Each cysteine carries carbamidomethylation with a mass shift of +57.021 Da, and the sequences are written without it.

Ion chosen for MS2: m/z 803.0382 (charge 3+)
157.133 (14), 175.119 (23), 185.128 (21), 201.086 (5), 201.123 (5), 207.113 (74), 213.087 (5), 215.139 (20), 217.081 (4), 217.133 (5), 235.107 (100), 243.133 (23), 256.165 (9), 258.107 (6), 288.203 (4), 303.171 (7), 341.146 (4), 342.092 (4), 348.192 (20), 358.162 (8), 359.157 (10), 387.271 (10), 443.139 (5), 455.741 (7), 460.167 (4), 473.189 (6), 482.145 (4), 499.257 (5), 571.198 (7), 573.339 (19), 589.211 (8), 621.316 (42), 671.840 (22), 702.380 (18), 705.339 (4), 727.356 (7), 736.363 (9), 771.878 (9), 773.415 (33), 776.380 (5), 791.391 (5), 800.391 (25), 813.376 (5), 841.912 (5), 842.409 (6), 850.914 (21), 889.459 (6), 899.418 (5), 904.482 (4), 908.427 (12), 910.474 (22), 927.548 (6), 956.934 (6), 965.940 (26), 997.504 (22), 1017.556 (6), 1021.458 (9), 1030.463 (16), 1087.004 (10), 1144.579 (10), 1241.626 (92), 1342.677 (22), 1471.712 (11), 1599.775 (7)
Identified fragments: 175.119: y1 | 288.203: y2 | 387.271: y3 | 573.339: y5 | 702.380: y6 | 773.415: y7 | 910.474: y8 | 455.741: y8^2 | 997.504: y9 | 499.257: y9^2 | 1144.579: y10 | 1241.626: y11 | 621.316: y11^2 | 1342.677: y12 | 671.840: y12^2 | 1471.712: y13 | 736.363: y13^2 | 771.878: y14^2 | 1599.775: y15 | 800.391: y15^2 | 850.914: y16^2 | 908.427: y17^2 | 965.940: y18^2 | 1030.463: y19^2 | 1087.004: y20^2 | 235.107: b2 | 348.192: b3 | 727.356: y13-18^2 | 791.391: y15-18^2 | 841.912: y16-18^2 | 842.409: y16-17^2 | 899.418: y17-18^2 | 956.934: y18-18^2 | 1021.458: y19-18^2 | 207.113: a2 | 157.133: int. AL-28 | 185.128: int. AL | 201.086: int. AE | 215.139: int. LE-28 | 217.081: int. DT | 243.133: int. LE | 258.107: int. GAE | 358.162: int. LED | 359.157: int. TGAE | 473.189: int. LEDD
Ranked matches:
- YALEDDTGAETPFSHAEGEVLR (99%)
Calculated mass: 2406.0975 Da | Bonds covered: 19 of 21 | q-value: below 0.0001 | Order taken from the database: Y1-A2, G18-E19

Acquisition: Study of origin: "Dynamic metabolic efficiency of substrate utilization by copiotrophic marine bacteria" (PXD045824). Species listed for the study: Alteromonas macleodii and Ruegeria pomeroyi DSS-3. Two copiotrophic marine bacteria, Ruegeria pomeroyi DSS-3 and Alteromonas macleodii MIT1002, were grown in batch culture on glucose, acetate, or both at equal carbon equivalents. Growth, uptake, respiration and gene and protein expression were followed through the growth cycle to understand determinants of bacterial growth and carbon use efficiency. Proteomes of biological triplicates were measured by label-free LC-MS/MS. Conditions of this sample: strain: DSS-3; material: cells; medium: glucose + acetate. Cleavage enzyme: trypsin. What were the spectra measured on? Orbitrap Fusion.